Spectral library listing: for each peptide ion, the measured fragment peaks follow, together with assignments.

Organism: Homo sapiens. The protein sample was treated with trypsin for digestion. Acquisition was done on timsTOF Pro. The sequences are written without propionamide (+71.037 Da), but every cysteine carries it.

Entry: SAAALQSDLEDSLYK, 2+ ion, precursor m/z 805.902
181.656 | 6.7%
230.113 | 13.0% (b3)
249.161 | 7.4%
279.096 | 7.3%
283.142 | 22.8% (b4-H2O)
298.177 | 14.1%
301.151 | 50.7% (b4)
310.178 | 10.3% (y2)
325.194 | 8.0%
343.201 | 8.3%
386.246 | 13.0%
396.225 | 8.6% (b5-H2O)
397.179 | 7.0%
415.233 | 20.8%
417.191 | 8.1%
419.270 | 9.8%
440.150 | 7.9%
444.213 | 7.0%
446.223 | 7.4%
465.158 | 21.9%
502.179 | 9.6%
510.292 | 15.5% (y4)
514.700 | 6.8%
525.202 | 7.2%
540.747 | 7.2%
542.294 | 20.2% (b6)
550.252 | 7.8%
568.222 | 9.8%
578.245 | 13.6%
580.271 | 7.3%
583.251 | 7.4%
583.312 | 6.8%
583.798 | 6.7%
585.284 | 10.1%
590.780 | 17.2% (y10-NH3^2)
592.221 | 6.7%
597.321 | 8.6%
604.303 | 6.9%
613.704 | 7.7%
619.291 | 7.4%
625.322 | 9.9% (y5)
629.257 | 8.2%
631.260 | 8.4%
646.345 | 6.9%
646.823 | 11.4% (y11-H2O^2)
647.814 | 10.0%
655.821 | 88.2% (y11^2)
659.759 | 7.4%
665.271 | 13.7%
666.279 | 14.3%
672.354 | 14.4%
680.367 | 10.1%
683.828 | 6.7%
712.324 | 7.4%
712.871 | 7.4%
718.361 | 14.1% (y13-NH3^2)
722.878 | 7.2%
726.865 | 10.6% (y13^2)
750.391 | 14.0%
754.365 | 34.1% (y6)
759.857 | 8.2%
762.395 | 6.6% (y14^2)
765.349 | 7.1%
774.368 | 12.1%
777.381 | 11.8%
786.307 | 9.3%
796.401 | 7.9%
797.379 | 6.9% (p-NH3^2)
797.901 | 10.2%
807.891 | 11.7%
808.387 | 13.6%
831.398 | 20.8%
839.325 | 7.4%
858.435 | 8.8%
860.406 | 6.8%
861.411 | 9.9%
864.395 | 13.4%
867.443 | 27.0% (y7)
882.434 | 9.7%
948.493 | 70.8%
957.518 | 9.2%
982.479 | 22.5% (y8)
983.458 | 9.0%
984.401 | 13.5%
1001.497 | 10.0%
1035.510 | 31.8%
1051.510 | 6.7% (y9-H2O)
1069.506 | 100.0% (y9)
1114.593 | 25.1%
1149.515 | 6.6%
1164.561 | 13.1%
1165.588 | 7.6%
1180.534 | 20.9% (y10-NH3)
1197.557 | 63.9% (y10)
1213.572 | 9.9%
1310.628 | 11.5%
1310.663 | 15.3% (y11)
1311.639 | 16.5%
1381.677 | 11.2% (y12)
1392.471 | 7.1%
ID confidence: confident, 99%

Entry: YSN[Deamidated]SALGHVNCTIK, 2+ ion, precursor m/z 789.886
290.101 | 7.6% (internal-SN[Deamidated]S)
361.136 | 5.9% (internal-SN[Deamidated]SA)
366.127 | 4.6% (b3)
369.201 | 3.6%
402.237 | 3.8%
403.249 | 3.6%
406.193 | 3.8%
435.151 | 7.0% (b4-H2O)
435.170 | 5.3%
453.159 | 3.6% (b4)
456.208 | 5.2%
470.257 | 4.2%
478.195 | 5.3%
479.177 | 4.6%
486.233 | 3.5%
496.203 | 10.6% (a5)
500.203 | 4.0%
506.192 | 14.9% (b5-H2O)
523.245 | 5.4%
524.202 | 21.3% (b5)
526.214 | 4.2%
528.281 | 4.4% (y9^2)
535.292 | 4.5% (y4)
542.772 | 5.1%
563.295 | 3.6%
563.806 | 5.1% (y10^2)
564.813 | 6.1%
573.300 | 4.2%
582.251 | 3.6%
592.262 | 5.1%
597.262 | 4.0%
598.768 | 4.7%
599.274 | 5.2%
604.238 | 3.6%
607.326 | 11.9% (y11^2)
607.783 | 9.4%
619.276 | 7.0% (b6-H2O)
629.302 | 3.6%
629.772 | 4.3%
634.253 | 5.4%
637.277 | 8.9% (b6)
637.795 | 3.5%
648.304 | 3.9%
649.334 | 25.4% (y5)
650.249 | 3.8%
650.335 | 27.1%
651.284 | 6.2% (b12-H2O^2)
655.315 | 5.5%
660.340 | 3.7%
664.835 | 36.7% (y12^2)
665.347 | 3.7%
676.299 | 4.5% (b7-H2O)
680.821 | 3.6%
683.843 | 4.1%
685.794 | 5.0%
687.343 | 4.2%
693.831 | 3.7%
694.310 | 11.5% (b7)
699.842 | 5.5% (y13-NH3^2)
708.349 | 7.9% (y13^2)
708.857 | 14.8%
720.351 | 4.5%
725.328 | 6.9%
728.863 | 5.6%
730.340 | 4.0%
735.832 | 4.4%
746.340 | 4.9%
748.376 | 3.8%
748.402 | 22.5% (y6)
750.397 | 5.3%
754.848 | 4.1%
759.298 | 5.1%
761.358 | 5.2%
768.380 | 10.9%
778.370 | 5.3%
780.365 | 5.1%
780.407 | 3.7%
780.874 | 16.4% (p-H2O^2)
781.381 | 33.6% (p-NH3^2)
781.614 | 5.0%
783.839 | 3.9%
791.839 | 5.8%
792.375 | 12.8%
796.380 | 7.6%
803.365 | 10.5% (a8)
831.368 | 22.6% (b8)
832.359 | 4.4%
881.426 | 3.6%
885.460 | 29.8% (y7)
902.446 | 7.9%
930.427 | 13.1% (b9)
942.482 | 100.0% (y8)
1044.473 | 7.7% (b10)
1055.568 | 24.6% (y9)
1061.530 | 3.8%
1077.475 | 3.7%
1126.599 | 11.6% (y10)
1141.571 | 3.8%
1319.577 | 4.2% (b12)
1328.666 | 3.5% (y12)
ID confidence: confident, 99%

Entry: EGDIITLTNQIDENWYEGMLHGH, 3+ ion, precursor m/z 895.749
236.141 | 8.5%
280.166 | 7.7%
284.088 | 13.7% (b3-H2O)
302.101 | 48.6% (b3)
323.140 | 8.3%
350.159 | 11.8% (y3)
354.206 | 8.2%
369.177 | 25.1%
369.189 | 7.9%
370.186 | 9.4%
387.190 | 74.7% (a4)
388.198 | 7.1%
397.175 | 48.3% (b4-H2O)
415.183 | 47.8% (b4)
457.239 | 7.4% (internal-LTNQ)
464.247 | 11.1%
472.208 | 10.5% (y8^2)
482.265 | 43.6%
483.248 | 8.6%
498.217 | 12.7%
500.275 | 32.9% (a5)
510.255 | 48.6% (b5-H2O)
516.227 | 16.4%
525.268 | 9.1%
528.269 | 17.1% (b5)
558.280 | 13.6%
565.296 | 13.4%
566.273 | 7.7%
570.327 | 11.5%
593.292 | 27.1%
608.796 | 8.2%
609.322 | 15.8%
609.343 | 7.2%
610.318 | 9.1%
611.304 | 52.9% (b6-H2O)
629.316 | 54.1% (b6)
648.326 | 7.5%
649.828 | 8.9%
651.305 | 44.9% (y6)
654.376 | 7.4%
671.368 | 14.4%
675.381 | 23.5%
707.374 | 16.8%
714.324 | 9.4%
724.387 | 40.4% (b7-H2O)
744.308 | 13.6% (y12^2)
744.826 | 11.7%
758.680 | 7.2%
780.349 | 40.3% (y7)
791.843 | 12.3% (y13-H2O^2)
797.355 | 7.1%
797.393 | 11.4%
800.498 | 7.2%
800.850 | 13.0% (y13^2)
806.437 | 13.5%
815.408 | 7.8%
845.832 | 9.1%
864.929 | 12.0%
872.053 | 8.0%
880.587 | 8.1%
881.455 | 8.4%
884.762 | 7.5%
890.795 | 7.8%
892.959 | 8.6%
897.439 | 26.5%
897.462 | 19.4%
897.480 | 35.7%
897.893 | 10.5%
922.401 | 39.3%
943.412 | 34.2% (y8)
968.147 | 10.4%
972.424 | 44.8% (y16^2)
1020.459 | 13.7% (y17-NH3^2)
1023.478 | 9.4%
1028.961 | 53.9% (y17^2)
1043.468 | 8.1%
1050.562 | 7.9%
1053.020 | 8.2%
1070.964 | 8.9% (y18-NH3^2)
1071.483 | 21.1%
1074.901 | 9.9%
1079.493 | 100.0% (y18^2)
1082.988 | 11.3%
1086.552 | 7.8%
1098.534 | 8.9%
1105.863 | 9.0%
1110.573 | 7.5%
1112.924 | 9.1%
1129.031 | 8.8%
1129.480 | 8.6% (y9)
1136.003 | 7.3%
1136.032 | 63.5% (y19^2)
1192.559 | 7.7% (y20^2)
1193.068 | 14.7% (y20^2 13C)
1194.585 | 11.0%
1201.648 | 11.9%
1232.088 | 7.6%
1318.675 | 7.4%
1372.556 | 7.9%
1391.182 | 7.9%
ID confidence: confident, 99%